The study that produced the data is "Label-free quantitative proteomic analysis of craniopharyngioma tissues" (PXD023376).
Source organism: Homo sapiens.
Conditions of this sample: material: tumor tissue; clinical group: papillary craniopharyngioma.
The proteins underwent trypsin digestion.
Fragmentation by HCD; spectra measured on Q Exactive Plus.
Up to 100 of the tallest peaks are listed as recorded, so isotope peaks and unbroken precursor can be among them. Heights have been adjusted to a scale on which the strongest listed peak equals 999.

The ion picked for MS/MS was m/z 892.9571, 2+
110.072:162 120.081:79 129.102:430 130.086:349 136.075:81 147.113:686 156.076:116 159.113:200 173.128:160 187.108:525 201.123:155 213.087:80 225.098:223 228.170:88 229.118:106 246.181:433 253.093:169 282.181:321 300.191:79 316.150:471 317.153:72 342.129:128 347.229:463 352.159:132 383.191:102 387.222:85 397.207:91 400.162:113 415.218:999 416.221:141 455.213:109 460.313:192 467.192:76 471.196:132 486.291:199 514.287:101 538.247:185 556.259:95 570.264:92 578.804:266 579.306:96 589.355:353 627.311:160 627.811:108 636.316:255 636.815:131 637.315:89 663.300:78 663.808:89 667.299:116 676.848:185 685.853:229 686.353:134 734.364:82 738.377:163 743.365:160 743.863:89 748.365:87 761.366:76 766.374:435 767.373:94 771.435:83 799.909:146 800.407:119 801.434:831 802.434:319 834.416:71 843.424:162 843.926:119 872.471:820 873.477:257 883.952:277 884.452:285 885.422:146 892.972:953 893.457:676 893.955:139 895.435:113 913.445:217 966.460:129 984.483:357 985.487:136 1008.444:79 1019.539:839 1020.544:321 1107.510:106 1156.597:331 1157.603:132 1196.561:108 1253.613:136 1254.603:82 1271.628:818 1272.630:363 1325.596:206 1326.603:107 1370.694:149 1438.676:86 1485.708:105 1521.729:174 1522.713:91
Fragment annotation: 147.11 y1, 246.18 y2, 347.23 y3, 460.31 y4, 589.36 y5, 801.43 y7, 872.47 y8, 1019.54 y9, 1156.60 y10, 578.80 y10^2+, 1271.63 y11, 636.32 y11^2+, 1370.69 y12, 685.85 y12^2+, 1485.71 y13, 743.37 y13^2+, 799.91 y14^2+, 843.42 y15^2+, 187.11 b2, 300.19 b3, 415.22 b4, 514.29 b5, 766.37 b7, 913.45 b8, 984.48 b9, 1196.56 b11, 1325.60 b12, 663.30 b12^2+, 1438.68 b13, 129.10 y1-18, 130.09 y1-17, 228.17 y2-18, 1253.61 y11-18, 627.31 y11-18^2+, 676.85 y12-18^2+, 734.36 y13-18^2+, 834.42 y15-18^2+, 282.18 b3-18, 397.21 b4-18, 748.37 b7-18, 895.44 b8-18, 966.46 b9-18, 1521.73 b14-18, 1522.71 b14-17, 761.37 b14-18^2+, 159.11 a2, 387.22 a4, 486.29 a5, 738.38 a7, 883.95 precursor-18^2+, 173.13 int. SL-28, 201.12 int. SL, 213.09 int. PD, 225.10 int. N(+0.98)H-28, 229.12 int. LD, 253.09 int. N(+0.98)H, 316.15 int. SLD, 342.13 int. PDE, 352.16 int. VN(+0.98)H, 400.16 int. N(+0.98)HF, 455.21 int. PDEL, 471.20 int. N(+0.98)HFA, 556.26 int. PDELT, 110.07 immonium H, 120.08 immonium F, 317.15 int. SLD isotope, 416.22 b4 isotope, 579.31 y10^2+ isotope, 627.81 y11-18^2+ isotope, 636.82 y11^2+ isotope, 637.32 y11^2+ 2nd isotope, 663.81 b12^2+ isotope, 686.35 y12^2+ isotope, 743.86 y13^2+ isotope, 767.37 b7 isotope, 800.41 y14^2+ isotope, 802.43 y7 isotope, 843.93 y15^2+ isotope, 873.48 y8 isotope, 884.45 precursor-18^2+ isotope, 985.49 b9 isotope, 1020.54 y9 isotope, 1157.60 y10 isotope, 1272.63 y11 isotope, 1326.60 b12 isotope
ID: VSLDVN(+0.98)HFAPDELTVK (secure)
PTMs: deamidation on N6 | Monoisotopic mass: 1783.8992 Da | Error: +0.2 ppm | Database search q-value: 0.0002 | Observed mass: 1783.900 Da | Order not shown by the fragments: P10-D11